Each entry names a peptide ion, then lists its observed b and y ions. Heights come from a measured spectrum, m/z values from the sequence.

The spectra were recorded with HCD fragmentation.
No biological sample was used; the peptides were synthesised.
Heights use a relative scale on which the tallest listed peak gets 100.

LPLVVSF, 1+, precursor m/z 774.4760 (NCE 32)
{166.086, 2%} (y1)
{211.144, 100%} (b2)
{253.118, 16%} (y2)
{324.228, 99%} (b3)
{352.187, 3%} (y3)
{423.297, 100%} (b4)
{451.255, 2%} (y4)
{522.365, 29%} (b5)
{609.397, 7%} (b6)
{661.392, 8%} (y6)

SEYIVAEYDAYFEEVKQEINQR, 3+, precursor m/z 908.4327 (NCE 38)
{175.119, 29%} (y1)
{217.082, 100%} (b2)
{303.178, 4%} (y2)
{380.145, 65%} (b3)
{417.220, 18%} (y3)
{458.254, 4%} (y7²⁺)
{493.229, 4%} (b4)
{530.305, 20%} (y4)
{659.347, 17%} (y5)
{710.365, 4%} (y11²⁺)
{787.406, 28%} (y6)
{915.501, 42%} (y7)
{1014.569, 26%} (y8)
{1143.612, 29%} (y9)
{1272.654, 36%} (y10)
{1419.723, 35%} (y11)
{1582.786, 16%} (y12)
{1653.823, 4%} (y13)

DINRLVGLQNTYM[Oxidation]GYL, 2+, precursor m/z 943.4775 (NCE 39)
{132.102, 8%} (y1)
{229.118, 33%} (b2)
{295.165, 18%} (y2)
{343.161, 12%} (b3)
{499.262, 100%} (b4)
{612.346, 53%} (b5)
{694.370, 10%} (b12²⁺)
{711.415, 96%} (b6)
{768.436, 53%} (b7)
{881.520, 63%} (b8)
{1009.579, 59%} (b9)
{1123.622, 18%} (b10)
{1224.670, 10%} (b11)
{1387.733, 10%} (b12)

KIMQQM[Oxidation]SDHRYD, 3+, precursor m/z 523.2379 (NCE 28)
{134.045, 3%} (y1)
{242.186, 7%} (b2)
{295.638, 13%} (y4²⁺)
{297.108, 2%} (y2)
{315.176, 3%} (b5²⁺)
{353.151, 4%} (y5²⁺)
{373.227, 4%} (b3)
{388.693, 3%} (b6²⁺)
{396.667, 2%} (y6²⁺)
{453.209, 7%} (y3)
{470.185, 4%} (y7²⁺)
{501.285, 5%} (b4)
{534.214, 7%} (y8²⁺)
{558.252, 2%} (b9²⁺)
{590.268, 14%} (y4)
{598.243, 12%} (y9²⁺)
{629.344, 6%} (b5)
{636.303, 3%} (b10²⁺)
{663.764, 100%} (y10²⁺)
{705.295, 6%} (y5)
{720.306, 80%} (y11²⁺)
{776.379, 1%} (b6)
{792.327, 12%} (y6)
{939.362, 3%} (y7)
{978.438, 3%} (b8)
{1067.421, 2%} (y8)

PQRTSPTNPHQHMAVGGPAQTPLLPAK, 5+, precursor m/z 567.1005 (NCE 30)
{147.113, 12%} (y1)
{218.150, 5%} (y2)
{226.119, 4%} (b2)
{315.203, 72%} (y3)
{319.715, 32%} (y6²⁺)
{370.239, 6%} (y7²⁺)
{384.704, 3%} (b7²⁺)
{428.287, 18%} (y4)
{441.725, 6%} (b8²⁺)
{461.229, 10%} (b12³⁺)
{504.909, 20%} (b13³⁺)
{528.588, 50%} (b14³⁺)
{541.371, 9%} (y5)
{558.781, 9%} (b10²⁺)
{561.611, 13%} (b15³⁺)
{570.299, 5%} (b5)
{580.618, 16%} (b16³⁺)
{599.625, 100%} (b17³⁺)
{622.810, 8%} (b11²⁺)
{631.976, 7%} (b18³⁺)
{638.424, 77%} (y6)
{655.655, 10%} (b19³⁺)
{691.340, 32%} (b12²⁺)
{698.341, 6%} (b20³⁺)
{739.471, 21%} (y7)
{756.860, 11%} (b13²⁺)
{792.378, 26%} (b14²⁺)
{841.913, 14%} (b15²⁺)
{867.530, 3%} (y8)
{870.423, 9%} (b16²⁺)
{882.443, 10%} (b8)
{898.934, 63%} (b17²⁺)
{982.979, 11%} (b19²⁺)
{1116.554, 2%} (b10)

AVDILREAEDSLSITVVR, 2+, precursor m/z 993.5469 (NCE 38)
{171.113, 11%} (b2)
{175.119, 59%} (y1)
{274.187, 9%} (y2)
{286.140, 70%} (b3)
{373.256, 3%} (y3)
{399.224, 19%} (b4)
{474.303, 10%} (y4)
{512.308, 7%} (b5)
{587.388, 4%} (y5)
{600.299, 8%} (b11²⁺)
{668.409, 10%} (b6)
{674.420, 6%} (y6)
{700.357, 4%} (b13²⁺)
{737.897, 6%} (y13²⁺)
{787.504, 7%} (y7)
{794.439, 3%} (y14²⁺)
{797.452, 9%} (b7)
{807.423, 6%} (b15²⁺)
{850.981, 100%} (y15²⁺)
{868.489, 3%} (b8)
{874.536, 74%} (y8)
{908.494, 6%} (y16²⁺)
{989.563, 16%} (y9)
{997.531, 11%} (b9)
{1112.558, 53%} (b10)
{1118.605, 13%} (y10)
{1189.642, 25%} (y11)
{1199.590, 14%} (b11)
{1312.674, 8%} (b12)
{1318.685, 31%} (y12)
{1399.706, 10%} (b13)
{1712.906, 2%} (b16)

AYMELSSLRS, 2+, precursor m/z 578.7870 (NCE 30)
{106.050, 2%} (y1)
{235.108, 81%} (b2)
{262.151, 7%} (y2)
{331.695, 1%} (y6²⁺)
{366.148, 17%} (b3)
{375.235, 7%} (y3)
{461.737, 8%} (y8²⁺)
{462.267, 29%} (y4)
{495.191, 12%} (b4)
{526.266, 2%} (b9²⁺)
{543.268, 6%} (y9²⁺)
{549.299, 95%} (y5)
{608.275, 2%} (b5)
{662.383, 96%} (y6)
{791.426, 95%} (y7)
{922.466, 100%} (y8)
{1085.530, 1%} (y9)

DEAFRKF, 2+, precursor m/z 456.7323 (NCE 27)
{166.086, 34%} (y1)
{245.077, 59%} (b2)
{294.181, 4%} (y2)
{316.114, 11%} (b3)
{334.698, 39%} (y5²⁺)
{399.219, 28%} (y6²⁺)
{450.282, 11%} (y3)
{597.351, 42%} (y4)
{619.283, 4%} (b5)
{668.388, 100%} (y5)
{747.378, 14%} (b6)

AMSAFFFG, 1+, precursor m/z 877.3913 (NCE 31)
{203.085, 69%} (b2)
{223.108, 94%} (y2)
{290.117, 100%} (b3)
{361.154, 76%} (b4)
{370.176, 35%} (y3)
{508.222, 69%} (b5)
{517.245, 7%} (y4)
{655.291, 24%} (b6)

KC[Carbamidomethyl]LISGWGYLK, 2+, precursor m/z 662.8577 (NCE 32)
{147.113, 40%} (y1)
{260.197, 32%} (y2)
{289.133, 32%} (b2)
{402.217, 19%} (b3)
{423.260, 14%} (y3)
{451.731, 2%} (b8²⁺)
{480.282, 35%} (y4)
{515.301, 14%} (b4)
{598.810, 4%} (y10²⁺)
{602.333, 5%} (b5)
{659.354, 4%} (b6)
{666.361, 14%} (y5)
{723.382, 32%} (y6)
{810.414, 100%} (y7)
{845.434, 6%} (b7)
{902.455, 25%} (b8)
{923.499, 68%} (y8)
{1036.583, 80%} (y9)
{1065.519, 27%} (b9)
{1178.603, 12%} (b10)
{1196.613, 78%} (y10)

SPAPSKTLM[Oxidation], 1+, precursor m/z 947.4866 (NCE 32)
{185.092, 22%} (b2)
{256.129, 25%} (b3)
{508.280, 18%} (y4)
{568.309, 33%} (b6)
{669.357, 42%} (b7)
{692.365, 100%} (y6)
{763.402, 18%} (y7)
{782.441, 43%} (b8)